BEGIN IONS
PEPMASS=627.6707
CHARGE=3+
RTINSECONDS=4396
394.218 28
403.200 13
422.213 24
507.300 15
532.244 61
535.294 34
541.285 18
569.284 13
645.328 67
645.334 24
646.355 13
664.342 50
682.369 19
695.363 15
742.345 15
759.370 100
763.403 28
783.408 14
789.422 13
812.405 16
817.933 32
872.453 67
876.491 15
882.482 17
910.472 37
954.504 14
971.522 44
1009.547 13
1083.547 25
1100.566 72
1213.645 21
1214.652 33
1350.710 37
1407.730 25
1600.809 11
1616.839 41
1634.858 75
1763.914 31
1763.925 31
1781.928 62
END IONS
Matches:
1. VFGGLGHLEVLNLENNR (0.99)
Modifications: none | Calculated mass: 1879.9904 Da | Share of listed intensity explained: 66% | Backbone bonds with an ion: 13 of 16 | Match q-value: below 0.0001 | Neutral mass: 1879.990 Da | Order not fixed by the main ion series: G4-L5, N15-R17
Explained peaks: y6 at 759.370, y15 at 1634.858, y9 at 1100.566, y7 at 872.453, y16 at 1781.928, y4 at 532.244, y8 at 971.522, y15-H2O at 1616.839, b9 at 910.472, y11 at 1350.710, y15++ at 817.933, y16-H2O at 1763.914, y12 at 1407.730, y9-NH3 at 1083.547, y5 at 645.334, y10 at 1213.645, a9 at 882.482, y12-H2O++ at 695.363, y6-NH3 at 742.345, y8-NH3 at 954.504, y3 at 403.200, b10 at 1009.547, y14++ at 789.422

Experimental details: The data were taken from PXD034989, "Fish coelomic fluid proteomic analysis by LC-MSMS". The digestion used trypsin. MS instrument: timsTOF Pro.